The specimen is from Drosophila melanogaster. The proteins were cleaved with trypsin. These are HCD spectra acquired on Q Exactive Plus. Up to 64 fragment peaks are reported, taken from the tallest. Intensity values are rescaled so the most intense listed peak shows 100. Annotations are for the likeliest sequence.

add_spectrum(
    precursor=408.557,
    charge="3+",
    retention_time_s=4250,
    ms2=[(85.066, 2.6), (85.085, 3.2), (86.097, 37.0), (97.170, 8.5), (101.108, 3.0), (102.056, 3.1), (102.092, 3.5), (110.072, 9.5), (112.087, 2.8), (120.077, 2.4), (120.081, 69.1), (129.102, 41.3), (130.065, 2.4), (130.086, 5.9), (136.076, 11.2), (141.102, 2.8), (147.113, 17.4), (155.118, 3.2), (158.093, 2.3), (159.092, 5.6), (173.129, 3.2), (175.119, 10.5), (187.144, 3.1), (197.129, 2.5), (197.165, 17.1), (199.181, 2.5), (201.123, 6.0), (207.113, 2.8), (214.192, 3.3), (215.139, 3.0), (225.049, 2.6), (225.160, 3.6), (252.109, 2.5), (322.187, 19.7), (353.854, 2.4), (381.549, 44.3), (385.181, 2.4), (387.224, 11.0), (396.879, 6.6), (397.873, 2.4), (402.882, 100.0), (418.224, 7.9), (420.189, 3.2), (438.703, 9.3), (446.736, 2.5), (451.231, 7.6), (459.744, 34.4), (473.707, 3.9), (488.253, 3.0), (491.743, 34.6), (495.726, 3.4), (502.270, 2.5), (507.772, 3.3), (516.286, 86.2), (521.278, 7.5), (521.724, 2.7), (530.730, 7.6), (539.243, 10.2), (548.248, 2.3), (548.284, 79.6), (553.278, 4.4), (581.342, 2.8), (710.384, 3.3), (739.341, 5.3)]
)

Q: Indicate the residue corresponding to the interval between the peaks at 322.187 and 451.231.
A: It works out to 129.044, which fits glutamate (E) (residue mass 129.043).

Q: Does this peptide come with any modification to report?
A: Yes, modified as follows: oxidation on M3.

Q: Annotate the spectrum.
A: 175.119 y1 +R, 322.187 y2 +F, 451.231 y3 +E, 418.224 y6++ +LRD, 491.743 y7++ +M(ox), 548.284 y8++ +I, 387.224 b6++, 158.093 y1-NH3, 548.248 y4-H2O, 459.744 y7-CH4SO++, 516.286 y8-CH4SO++, 225.160 b2-NH3, 101.108 a1, 214.192 a2, 402.882 precursor-NH3+++, 86.097 immonium L/I, 102.056 immonium E, 112.087 immonium R-NH3, 120.081 immonium F

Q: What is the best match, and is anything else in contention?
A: KIM(ox)LRDEFR 99%